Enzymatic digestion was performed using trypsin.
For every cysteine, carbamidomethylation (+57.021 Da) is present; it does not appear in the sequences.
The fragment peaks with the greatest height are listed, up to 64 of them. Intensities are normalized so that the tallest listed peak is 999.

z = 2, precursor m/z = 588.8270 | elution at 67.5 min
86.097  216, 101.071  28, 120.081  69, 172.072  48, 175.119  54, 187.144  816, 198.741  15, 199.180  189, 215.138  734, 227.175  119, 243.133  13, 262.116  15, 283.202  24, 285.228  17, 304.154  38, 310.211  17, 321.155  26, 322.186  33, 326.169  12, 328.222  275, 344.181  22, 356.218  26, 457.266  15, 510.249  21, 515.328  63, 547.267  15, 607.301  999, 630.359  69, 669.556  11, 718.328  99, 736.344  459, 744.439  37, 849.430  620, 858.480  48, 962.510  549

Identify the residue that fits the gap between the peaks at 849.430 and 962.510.
Gap: 113.080 | Match: leucine or isoleucine (L/I) | Residue mass: 113.084

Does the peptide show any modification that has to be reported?
Negative.

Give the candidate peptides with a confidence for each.
TLLIEPGMFR
ID confidence: 0.99

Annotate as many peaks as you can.
  86.097 immonium L/I
  120.081 immonium F
  175.119 y1
  187.144 a2
  199.180 int LL-CO
  215.138 b2
  227.175 int LL
  243.133 int IE
  304.154 y5++
  310.211 b3-H2O
  322.186 y2
  328.222 b3
  356.218 int LIE
  510.249 y4
  607.301 y5
  718.328 y6-H2O
  736.344 y6
  849.430 y7
  962.510 y8

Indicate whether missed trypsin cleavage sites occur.
No site was missed.

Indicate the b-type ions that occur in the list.
b2 and b3.